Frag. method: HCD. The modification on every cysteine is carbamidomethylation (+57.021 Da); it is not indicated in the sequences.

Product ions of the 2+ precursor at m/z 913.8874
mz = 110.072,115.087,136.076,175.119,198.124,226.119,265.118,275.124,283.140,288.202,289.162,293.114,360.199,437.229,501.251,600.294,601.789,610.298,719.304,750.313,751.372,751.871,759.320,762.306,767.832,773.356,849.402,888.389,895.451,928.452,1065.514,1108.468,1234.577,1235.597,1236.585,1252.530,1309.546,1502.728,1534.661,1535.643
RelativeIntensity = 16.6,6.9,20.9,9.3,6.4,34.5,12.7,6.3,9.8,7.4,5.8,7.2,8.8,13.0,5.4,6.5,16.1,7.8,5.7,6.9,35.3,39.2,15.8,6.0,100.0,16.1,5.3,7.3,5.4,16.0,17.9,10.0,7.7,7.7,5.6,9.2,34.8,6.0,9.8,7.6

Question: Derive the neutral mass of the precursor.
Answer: 1825.760 Da, calculated as (m/z − 1.00728) × 2.

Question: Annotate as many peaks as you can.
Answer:
y1 +R 175.12
y3 +GG 289.16
y4 +A 360.20
y6 +SY 610.30
y7 +Y 773.36
y8 +D 888.39
y10 +GY 1108.47
y12 +GS 1252.53
y13 +G 1309.55
y15 +PQ 1534.66
y15(2+) 767.83
b2 +YE 293.11
b7 719.30
y15-17(2+) 759.32
a2 265.12
internal PQ-28 198.12
internal PQ 226.12
internal PQG 283.14
imm(Y) 136.08

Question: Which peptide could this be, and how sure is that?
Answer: YEPQGGSGYDYSYAGGR (secure)